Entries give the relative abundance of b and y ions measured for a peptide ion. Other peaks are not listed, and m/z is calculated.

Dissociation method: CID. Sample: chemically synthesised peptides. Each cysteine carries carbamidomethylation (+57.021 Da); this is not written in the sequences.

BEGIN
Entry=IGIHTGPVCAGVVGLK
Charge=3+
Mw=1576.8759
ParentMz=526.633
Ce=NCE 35
mz | I (%) | assignment
159.113 | 2 | y3 2+
171.113 | 3 | b2
208.647 | 1 | y4 2+
211.132 | 5 | b4 2+
258.181 | 3 | y5 2+
260.197 | 2 | y2
284.197 | 3 | b3
290.166 | 1 | b6 2+
317.218 | 14 | y3
322.211 | 9 | y7 2+
338.692 | 4 | b7 2+
388.227 | 20 | b8 2+
402.226 | 59 | y8 2+
416.287 | 20 | y4
421.256 | 7 | b4
468.242 | 68 | b9 2+
500.286 | 12 | y10 2+
503.761 | 57 | b10 2+
515.355 | 23 | y5
522.303 | 1 | b5
572.377 | 91 | y6
579.321 | 9 | y12 2+
579.325 | 9 | b6
581.805 | 9 | b12 2+
631.340 | 9 | b13 2+
643.414 | 100 | y7
647.850 | 3 | y13 2+
676.378 | 4 | b7
704.392 | 9 | y14 2+
716.392 | 8 | b15 2+
732.903 | 21 | y15 2+
775.446 | 37 | b8
803.444 | 42 | y8
902.513 | 2 | y9
935.477 | 5 | b9
999.566 | 1 | y10
1006.514 | 1 | b10
1318.694 | 1 | b14
END

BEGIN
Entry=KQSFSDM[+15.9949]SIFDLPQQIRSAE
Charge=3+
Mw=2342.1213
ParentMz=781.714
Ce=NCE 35
mz | I (%) | assignment
246.134 | 1 | b4 2+
257.161 | 1 | b2
288.161 | 1 | y5 2+
306.130 | 2 | y3
344.193 | 1 | b3
347.164 | 1 | b6 2+
352.190 | 1 | y6 2+
416.220 | 3 | y7 2+
462.231 | 37 | y4
464.746 | 41 | y8 2+
491.261 | 3 | b4
520.740 | 6 | b9 2+
521.288 | 13 | y9 2+
575.315 | 11 | y5
578.293 | 5 | b5
578.801 | 5 | y10 2+
594.274 | 7 | b10 2+
651.787 | 37 | b11 2+
652.336 | 21 | y11 2+
693.320 | 9 | b6
703.373 | 43 | y6
708.329 | 89 | b12 2+
752.394 | 7 | y13 2+
756.856 | 6 | b13 2+
820.885 | 11 | b14 2+
831.432 | 7 | y7
840.356 | 5 | b7
883.425 | 4 | y15 2+
884.914 | 12 | b15 2+
927.388 | 11 | b8
928.485 | 79 | y8
941.456 | 59 | b16 2+
1000.475 | 5 | y17 2+
1019.507 | 50 | b17 2+
1040.472 | 28 | b9
1041.569 | 40 | y9
1043.991 | 7 | y18 2+
1063.023 | 17 | b18 2+
1098.541 | 100 | b19 2+
1108.020 | 22 | y19 2+
1156.596 | 7 | y10
1187.540 | 6 | b10
1302.567 | 10 | b11
1303.664 | 7 | y11
1415.651 | 14 | b12
1416.748 | 11 | y12
END

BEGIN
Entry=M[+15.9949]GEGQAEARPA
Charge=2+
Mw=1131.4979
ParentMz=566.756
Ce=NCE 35
mz | I (%) | assignment
187.108 | 30 | y2
205.064 | 15 | b2
334.107 | 21 | b3
343.209 | 21 | y3
371.696 | 4 | y7 2+
391.128 | 3 | b4
400.206 | 2 | y8 2+
414.246 | 38 | y4
473.706 | 21 | b9 2+
493.239 | 5 | y10 2+
519.187 | 14 | b5
522.232 | 20 | b10 2+
543.289 | 44 | y5
590.224 | 11 | b6
614.326 | 54 | y6
719.266 | 12 | b7
742.384 | 10 | y7
790.304 | 15 | b8
799.406 | 60 | y8
928.448 | 9 | y9
946.405 | 100 | b9
985.470 | 4 | y10
END

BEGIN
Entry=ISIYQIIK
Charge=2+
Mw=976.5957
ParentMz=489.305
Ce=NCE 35
mz | I (%) | assignment
147.113 | 4 | y1
201.123 | 36 | b2
251.173 | 1 | y4 2+
260.197 | 7 | y2
314.207 | 3 | b3
332.705 | 1 | y5 2+
373.281 | 5 | y3
432.763 | 2 | y7 2+
477.271 | 2 | b4
501.340 | 13 | y4
605.329 | 2 | b5
664.403 | 82 | y5
718.413 | 6 | b6
777.487 | 100 | y6
831.497 | 15 | b7
864.519 | 58 | y7
END

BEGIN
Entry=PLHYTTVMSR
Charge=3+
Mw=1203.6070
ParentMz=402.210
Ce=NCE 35
mz | I (%) | assignment
174.605 | 1 | b3 2+
175.119 | 3 | y1
197.099 | 3 | y3 2+
211.144 | 1 | b2
246.634 | 8 | y4 2+
256.137 | 2 | b4 2+
262.151 | 10 | y2
306.661 | 26 | b5 2+
347.681 | 2 | y6 2+
348.203 | 25 | b3
357.184 | 12 | b6 2+
393.191 | 100 | y3
429.213 | 2 | y7 2+
472.239 | 2 | b8 2+
492.260 | 16 | y4
511.266 | 2 | b4
554.284 | 5 | y9 2+
593.308 | 17 | y5
612.314 | 5 | b5
694.355 | 2 | y6
713.362 | 8 | b6
812.430 | 3 | b7
END

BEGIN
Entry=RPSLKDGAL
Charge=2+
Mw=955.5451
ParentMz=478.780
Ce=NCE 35
mz | I (%) | assignment
203.139 | 8 | y2
252.145 | 3 | y5 2+
254.161 | 39 | b2
260.160 | 3 | y3
291.690 | 3 | b5 2+
308.687 | 1 | y6 2+
341.193 | 8 | b3
349.203 | 46 | b6 2+
352.203 | 1 | y7 2+
375.187 | 7 | y4
377.714 | 15 | b7 2+
400.729 | 9 | y8 2+
413.233 | 100 | b8 2+
454.277 | 54 | b4
503.282 | 9 | y5
582.372 | 71 | b5
616.366 | 5 | y6
697.399 | 40 | b6
703.398 | 15 | y7
754.421 | 15 | b7
800.451 | 22 | y8
825.458 | 16 | b8
END

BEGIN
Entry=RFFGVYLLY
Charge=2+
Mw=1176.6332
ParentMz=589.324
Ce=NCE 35
mz | I (%) | assignment
182.081 | 5 | y1
295.165 | 13 | y2
304.171 | 1 | b5 2+
304.177 | 1 | b2
385.703 | 2 | b6 2+
408.249 | 3 | y3
442.245 | 46 | b7 2+
451.245 | 1 | b3
498.787 | 100 | b8 2+
508.267 | 1 | b4
571.313 | 15 | y4
607.335 | 17 | b5
670.381 | 1 | y5
727.403 | 1 | y6
770.398 | 11 | b6
874.471 | 1 | y7
883.482 | 48 | b7
996.567 | 23 | b8
END

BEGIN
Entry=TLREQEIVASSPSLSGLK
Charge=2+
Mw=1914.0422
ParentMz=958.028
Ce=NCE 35
mz | I (%) | assignment
317.218 | 6 | y3
371.240 | 14 | b3
404.250 | 17 | y4
438.245 | 5 | y9 2+
500.283 | 8 | b4
517.334 | 26 | y5
523.298 | 12 | y11 2+
564.306 | 16 | b10 2+
604.366 | 14 | y6
628.341 | 14 | b5
644.361 | 6 | y13 2+
656.349 | 5 | b12 2+
699.865 | 8 | b13 2+
701.419 | 100 | y7
708.391 | 3 | y14 2+
756.407 | 14 | b14 2+
757.384 | 50 | b6
772.912 | 14 | y15 2+
788.451 | 42 | y8
799.923 | 6 | b15 2+
828.434 | 9 | b16 2+
850.963 | 26 | y16 2+
870.468 | 46 | b7
875.483 | 65 | y9
884.976 | 32 | b17 2+
907.505 | 17 | y17 2+
946.520 | 37 | y10
969.536 | 48 | b8
1040.573 | 49 | b9
1045.589 | 46 | y11
1127.605 | 46 | b10
1158.673 | 29 | y12
1214.638 | 85 | b11
1287.715 | 7 | y13
1311.690 | 8 | b12
1398.722 | 23 | b13
1415.774 | 4 | y14
1511.806 | 20 | b14
1544.817 | 8 | y15
1598.838 | 18 | b15
1655.860 | 13 | b16
1768.944 | 13 | b17
END